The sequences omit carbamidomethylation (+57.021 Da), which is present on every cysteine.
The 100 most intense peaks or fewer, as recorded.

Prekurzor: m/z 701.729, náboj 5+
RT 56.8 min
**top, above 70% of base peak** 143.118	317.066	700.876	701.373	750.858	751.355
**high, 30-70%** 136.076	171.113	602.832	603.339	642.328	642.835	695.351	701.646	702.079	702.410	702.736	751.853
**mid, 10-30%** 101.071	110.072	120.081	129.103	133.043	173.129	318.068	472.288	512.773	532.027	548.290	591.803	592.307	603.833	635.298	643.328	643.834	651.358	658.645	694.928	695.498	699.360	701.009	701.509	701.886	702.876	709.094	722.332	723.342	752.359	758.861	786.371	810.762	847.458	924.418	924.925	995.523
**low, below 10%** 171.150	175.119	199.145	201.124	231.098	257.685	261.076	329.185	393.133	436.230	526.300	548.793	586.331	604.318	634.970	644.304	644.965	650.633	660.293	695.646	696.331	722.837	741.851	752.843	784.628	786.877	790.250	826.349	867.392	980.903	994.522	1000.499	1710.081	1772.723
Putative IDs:
  [+42.0106]-LTEGLHGFHVHEFGDNTAGCTSAGPHFNPLSR (probable, 90%)
Modified residues: acetylation on the N-terminus; Elemental formula: C153H222N46O48S; Theoretical neutral mass: 3503.6065 Da; Bond coverage: 9 of 31; Source protein: Superoxide dismutase [Cu-Zn] (SOD1, P00441); Position in protein: 39-70; Taxon: Homo sapiens; Observed mass: 3503.609 Da; Order not shown by the fragments: L1-T17, G19-C20, G24-F27, P29-S31
Assignments: 750.858 y14(2+) | 751.355 y14(2+) isotope | 642.328 y12(2+) | 642.835 y12(2+) isotope | 751.853 y14(2+) 2nd isotope | 591.803 y11(2+) | 472.288 y4 | 786.371 y15(2+) | 120.081 immonium F | 592.307 y11(2+) isotope | 512.773 y9(2+) | 752.359 y14(2+) 3rd isotope | 110.072 immonium H | 133.043 immonium C(cam) | 548.290 y10(2+) | 175.119 y1 | 548.793 y10(2+) isotope | 741.851 y14-18(2+) | 586.331 y5 | 786.877 y15(2+) isotope

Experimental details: The sample derives from Homo sapiens. This is a methods study that refines preparation of the anti-K-GG (di-glycine remnant) antibody for routine enrichment and quantification of ubiquitination sites. Triple-SILAC Jurkat cells were left untreated or treated with the proteasome inhibitor MG132 or the deubiquitinase inhibitor PR-619, K-GG enriched and fractionated by basic reversed-phase chromatography. Separate runs titrate the protein input amount and the amount of crosslinked antibody. Experimental condition: extract: K-GG peptide immunoprecipitation; treatment: none. The peptide ions were fragmented by HCD.